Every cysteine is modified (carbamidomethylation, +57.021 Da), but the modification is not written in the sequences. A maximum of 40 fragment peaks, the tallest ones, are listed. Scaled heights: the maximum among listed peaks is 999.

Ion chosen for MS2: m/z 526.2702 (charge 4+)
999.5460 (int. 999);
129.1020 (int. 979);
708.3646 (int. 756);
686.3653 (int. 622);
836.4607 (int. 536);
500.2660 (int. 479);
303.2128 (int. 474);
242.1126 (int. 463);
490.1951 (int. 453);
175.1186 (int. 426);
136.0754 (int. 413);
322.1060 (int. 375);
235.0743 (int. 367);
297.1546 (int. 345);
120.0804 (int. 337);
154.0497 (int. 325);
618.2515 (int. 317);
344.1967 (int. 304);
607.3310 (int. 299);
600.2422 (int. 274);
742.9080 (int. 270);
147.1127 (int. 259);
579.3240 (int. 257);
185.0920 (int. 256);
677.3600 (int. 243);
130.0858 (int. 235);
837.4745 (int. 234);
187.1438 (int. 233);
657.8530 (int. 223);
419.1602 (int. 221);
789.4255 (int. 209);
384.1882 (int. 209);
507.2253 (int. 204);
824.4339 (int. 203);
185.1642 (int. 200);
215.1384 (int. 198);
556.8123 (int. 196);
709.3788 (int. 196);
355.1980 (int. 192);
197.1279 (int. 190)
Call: SM[Oxidation]SPAQLGTTIYKEFEKR
Probability correct: 99%
Other contenders: -
Elemental formula: C92H148N24O30S
Theoretical neutral mass: 2101.0514 Da
Explained intensity: 64%
Bonds covered: 15 of 17
From protein: Succinate--CoA ligase [ADP/GDP-forming] subunit alpha, mitochondrial (SUCLG1, P53597)
Location: 326-343
Organism: Homo sapiens
Neutral mass: 2101.052 Da
Fragment ions: 708.3646 is y5, 686.3653 is y11++, 836.4607 is y6, 500.2660 is y7++, 303.2128 is y2, 490.1951 is b5, 175.1186 is y1, 136.0754 is imm. Y, 322.1060 is b3, 235.0743 is b2, 297.1546 is internal-PAQ, 120.0804 is imm. F, 618.2515 is b6, 607.3310 is y9++, 600.2422 is b6-H2O, 742.9080 is y12++, 579.3240 is y4, 185.0920 is internal-SP, 677.3600 is y11-H2O++, 187.1438 is internal-TI-CO, 657.8530 is y10++, 419.1602 is b4, 384.1882 is internal-SPAQ, 215.1384 is internal-TI, 556.8123 is y8++, 197.1279 is internal-TI-H2O

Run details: Sample origin: Homo sapiens. Conditions of this sample: clinical group: histologically normal; time: fetal; material: gut; extract: basic reversed-phase peptide fractionation; method: basic reversed-phase fractionation, LTQ Orbitrap Elite; fraction: 14. Dissociation method: HCD.